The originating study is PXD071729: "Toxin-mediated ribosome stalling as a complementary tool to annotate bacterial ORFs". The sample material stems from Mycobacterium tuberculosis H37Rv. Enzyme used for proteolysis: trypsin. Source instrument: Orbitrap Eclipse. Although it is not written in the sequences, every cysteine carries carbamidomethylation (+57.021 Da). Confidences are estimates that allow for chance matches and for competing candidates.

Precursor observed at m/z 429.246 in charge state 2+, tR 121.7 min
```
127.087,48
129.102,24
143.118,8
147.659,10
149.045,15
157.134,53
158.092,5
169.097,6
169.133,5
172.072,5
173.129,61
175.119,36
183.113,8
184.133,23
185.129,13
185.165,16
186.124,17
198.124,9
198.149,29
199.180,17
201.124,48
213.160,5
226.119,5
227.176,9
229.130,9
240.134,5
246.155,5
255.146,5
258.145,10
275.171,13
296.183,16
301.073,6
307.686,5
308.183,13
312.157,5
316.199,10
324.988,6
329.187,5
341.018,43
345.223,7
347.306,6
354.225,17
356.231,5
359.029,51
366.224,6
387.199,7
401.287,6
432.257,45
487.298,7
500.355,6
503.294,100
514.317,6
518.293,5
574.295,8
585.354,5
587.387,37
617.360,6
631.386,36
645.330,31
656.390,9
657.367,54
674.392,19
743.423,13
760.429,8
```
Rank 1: VTNPISAR
Reliability: 85%
Matched intensity: 21%; Source protein: Uncharacterized protein (ERS007657_00469, A0A654ZX94); Taxon: Mycobacterium tuberculosis; Observed mass: 856.477 Da; Order not fixed by the main ion series: V1-T2, N3-S6
Peak assignments: y1-NH3 = 158.092 | a2 = 173.129 | y1 = 175.119 | b2-H2O = 183.113 | b2 = 201.124 | y2-NH3 = 229.130 | y2 = 246.155 | y6²⁺ = 329.187 | y6 = 657.367